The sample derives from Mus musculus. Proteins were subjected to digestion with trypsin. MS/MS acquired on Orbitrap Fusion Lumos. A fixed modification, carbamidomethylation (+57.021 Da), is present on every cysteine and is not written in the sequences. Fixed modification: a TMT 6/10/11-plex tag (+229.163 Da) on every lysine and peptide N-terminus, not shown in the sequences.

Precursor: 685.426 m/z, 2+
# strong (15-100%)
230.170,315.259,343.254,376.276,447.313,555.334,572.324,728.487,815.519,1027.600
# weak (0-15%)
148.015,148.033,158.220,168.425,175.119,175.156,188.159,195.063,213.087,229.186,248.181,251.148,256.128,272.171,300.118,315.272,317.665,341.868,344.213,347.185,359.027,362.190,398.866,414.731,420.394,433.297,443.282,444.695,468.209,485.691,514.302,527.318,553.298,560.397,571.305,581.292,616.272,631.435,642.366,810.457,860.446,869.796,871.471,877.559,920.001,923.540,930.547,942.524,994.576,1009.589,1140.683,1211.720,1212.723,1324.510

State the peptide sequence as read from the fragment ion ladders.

Neutral precursor mass: 1368.837 Da, from m/z 685.426 at charge 2+.

y series | from C-terminus | start H2O + H+ (19.018):
y1 376.276: +357.258 = K(+229.16)
y2 447.313: +71.037 = A
y3 560.397: +113.084 = L/I
y4 631.435: +71.038 = A
y5 728.487: +97.052 = P
y6 815.519: +87.032 = S
y7 930.547: +115.028 = D
y8 1027.600: +97.053 = P
MH+ minus the last y ion: 342.24 = L/I with the terminal +229.16

We read the b series from the N-terminus, starting from a proton (1.007):
b1 343.254: +342.247 = L/I with the terminal +229.16
b3 555.334: +212.080 = maybe D + P; order not shown
b4 642.366: +87.032 = S
b6 810.457: +168.091 = maybe A + P; order not shown
b7 923.540: +113.083 = L/I
b8 994.576: +71.036 = A
The last b ion falls 357.26 short of MH+ minus water, which corresponds to K(+229.16)

Calculated mass 1368.838 Da; matched peptide LPDSPALAK. The mass differences alone cannot distinguish L from I.

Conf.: 0.99
Ions assigned:
213.087: PD internal
230.170: cleaved tag
256.128: SPA internal
300.118: PDS internal
315.259: a1
343.254: b1
376.276: y1
447.313: y2
468.209: PDSPA internal
514.302: y8(2+)
555.334: b3
560.397: y3
581.292: PDSPAL internal
631.435: y4
642.366: b4
728.487: y5
810.457: b6
815.519: y6
923.540: b7
930.547: y7
994.576: b8
1009.589: y8-18
1027.600: y8